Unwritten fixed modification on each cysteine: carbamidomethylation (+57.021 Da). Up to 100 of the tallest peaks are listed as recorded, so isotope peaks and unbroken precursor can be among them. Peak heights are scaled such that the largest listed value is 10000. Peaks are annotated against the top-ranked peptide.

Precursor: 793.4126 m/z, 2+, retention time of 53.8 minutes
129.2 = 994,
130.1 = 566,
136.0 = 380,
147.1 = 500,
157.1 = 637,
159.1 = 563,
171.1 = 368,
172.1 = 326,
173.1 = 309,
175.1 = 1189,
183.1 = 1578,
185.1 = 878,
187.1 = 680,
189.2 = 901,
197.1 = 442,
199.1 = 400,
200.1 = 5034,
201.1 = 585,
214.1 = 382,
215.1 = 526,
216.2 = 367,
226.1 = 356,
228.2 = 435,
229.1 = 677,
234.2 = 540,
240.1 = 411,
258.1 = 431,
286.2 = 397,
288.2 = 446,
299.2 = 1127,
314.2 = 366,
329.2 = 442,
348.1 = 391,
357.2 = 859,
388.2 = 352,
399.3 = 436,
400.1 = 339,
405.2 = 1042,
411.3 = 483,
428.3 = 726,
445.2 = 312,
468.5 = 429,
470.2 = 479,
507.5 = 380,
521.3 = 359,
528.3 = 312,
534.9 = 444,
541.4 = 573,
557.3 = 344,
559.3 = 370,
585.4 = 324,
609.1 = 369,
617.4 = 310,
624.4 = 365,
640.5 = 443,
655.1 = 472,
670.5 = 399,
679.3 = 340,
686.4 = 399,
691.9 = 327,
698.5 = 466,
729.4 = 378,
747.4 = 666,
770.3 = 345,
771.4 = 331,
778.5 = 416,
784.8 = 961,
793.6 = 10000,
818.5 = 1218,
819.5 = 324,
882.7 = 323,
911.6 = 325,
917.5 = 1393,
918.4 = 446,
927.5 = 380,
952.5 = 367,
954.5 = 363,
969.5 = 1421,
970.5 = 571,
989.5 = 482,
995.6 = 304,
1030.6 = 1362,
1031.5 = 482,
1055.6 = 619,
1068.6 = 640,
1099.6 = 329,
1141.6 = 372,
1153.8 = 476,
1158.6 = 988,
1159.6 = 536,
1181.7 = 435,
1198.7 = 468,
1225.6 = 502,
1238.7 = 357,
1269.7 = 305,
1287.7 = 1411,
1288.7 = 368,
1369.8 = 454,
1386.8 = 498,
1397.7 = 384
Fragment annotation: y2-H2O at 171.1, b2-NH3 at 183.1, y2 at 189.2, b2 at 200.1, b3 at 299.2, b4 at 428.3, a5 at 528.3, y7-H2O at 729.4, y7 at 747.4, y8 at 818.5, y8 M+1 at 819.5, y9 at 917.5, y9 M+1 at 918.4, b9 at 995.6, y10 at 1030.6, y10 M+1 at 1031.5, y11-NH3 at 1141.6, y11 at 1158.6, y11 M+1 at 1159.6, b11 at 1225.6, y12-H2O at 1269.7, y12 at 1287.7, y12 M+1 at 1288.7, y13 at 1386.8, b13 at 1397.7
Proposed peptide: AQVEQIVARDDTALG
Match probability: 0.99
Modified residues: none
Mass error: -0.1 ppm
Cleavages seen: 10 of 14
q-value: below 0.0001
Source protein: GAF domain, putative (MSMEG_4553, A0R0Y6)
Measured neutral mass: 1584.811 Da

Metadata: Biological source: Mycolicibacterium smegmatis. Recorded for this sample: material: whole cells; medium: Middlebrook 7H9; time: mid-exponential phase (OD600 0.8); genotype: wild type. The protease used was trypsin. Recorded on Orbitrap Fusion. Low-resolution MS/MS; allow 0.5 m/z on fragment masses.